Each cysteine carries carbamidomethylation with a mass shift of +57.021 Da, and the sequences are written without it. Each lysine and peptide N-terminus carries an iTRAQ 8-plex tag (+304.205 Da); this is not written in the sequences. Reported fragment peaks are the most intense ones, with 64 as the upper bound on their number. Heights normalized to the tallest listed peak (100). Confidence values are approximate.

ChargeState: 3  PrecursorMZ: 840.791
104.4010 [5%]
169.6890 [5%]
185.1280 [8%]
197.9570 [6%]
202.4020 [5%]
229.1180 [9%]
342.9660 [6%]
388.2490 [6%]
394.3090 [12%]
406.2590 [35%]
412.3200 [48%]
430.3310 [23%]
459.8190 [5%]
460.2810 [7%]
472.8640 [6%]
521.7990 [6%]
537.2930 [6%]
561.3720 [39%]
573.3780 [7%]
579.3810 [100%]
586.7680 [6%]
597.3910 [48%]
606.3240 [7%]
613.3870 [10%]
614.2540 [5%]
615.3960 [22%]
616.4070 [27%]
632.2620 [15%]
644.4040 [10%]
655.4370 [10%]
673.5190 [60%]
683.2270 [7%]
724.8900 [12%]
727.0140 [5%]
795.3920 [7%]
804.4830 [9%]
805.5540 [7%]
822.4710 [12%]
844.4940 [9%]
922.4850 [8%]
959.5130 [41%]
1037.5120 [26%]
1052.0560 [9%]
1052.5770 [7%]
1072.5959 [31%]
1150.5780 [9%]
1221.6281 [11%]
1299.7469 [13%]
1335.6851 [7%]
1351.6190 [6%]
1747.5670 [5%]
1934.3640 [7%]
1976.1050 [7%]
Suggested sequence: TPGFSGADLANLLN[Deamidated]EAAILATR
Confidence: very strong
Lower-ranked matches: none in contention
Chemical formula: C104[13C]7H182N29[15N]O36
Theoretical neutral mass: 2519.3538 Da
Protein match: ATP-dependent zinc metalloprotease FtsH (ftsH, A0A6B9XNC3)
Species: Phaeodactylum tricornutum
Peak identities:
104.4010 [5%] <?>
169.6890 [5%] <?>
185.1280 [8%] <?>
197.9570 [6%] <?>
202.4020 [5%] <?>
229.1180 [9%] <?>
342.9660 [6%] <?>
388.2490 [6%] <?>
394.3090 [12%] <?>
406.2590 [35%] <b1>
412.3200 [48%] <?>
430.3310 [23%] <?>
459.8190 [5%] <?>
460.2810 [7%] <y4>
472.8640 [6%] <?>
521.7990 [6%] <?>
537.2930 [6%] <?>
561.3720 [39%] <?>
573.3780 [7%] <y5>
579.3810 [100%] <?>
586.7680 [6%] <?>
597.3910 [48%] <?>
606.3240 [7%] <?>
613.3870 [10%] <?>
614.2540 [5%] <?>
615.3960 [22%] <?>
616.4070 [27%] <?>
632.2620 [15%] <?>
644.4040 [10%] <y6>
655.4370 [10%] <?>
673.5190 [60%] <?>
683.2270 [7%] <?>
724.8900 [12%] <?>
727.0140 [5%] <?>
795.3920 [7%] <?>
804.4830 [9%] <?>
805.5540 [7%] <?>
822.4710 [12%] <?>
844.4940 [9%] <y8>
922.4850 [8%] <b7>
959.5130 [41%] <y9>
1037.5120 [26%] <b8>
1052.0560 [9%] <?>
1052.5770 [7%] <?>
1072.5959 [31%] <y10>
1150.5780 [9%] <?>
1221.6281 [11%] <b10>
1299.7469 [13%] <y12>
1335.6851 [7%] <b11>
1351.6190 [6%] <?>
1747.5670 [5%] <?>
1934.3640 [7%] <?>
1976.1050 [7%] <?>

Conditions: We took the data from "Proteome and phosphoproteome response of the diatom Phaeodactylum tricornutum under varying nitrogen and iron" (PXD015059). The sample was obtained from Phaeodactylum tricornutum. Cleavage enzyme: trypsin. The instrument in this experiment was LTQ Orbitrap Velos.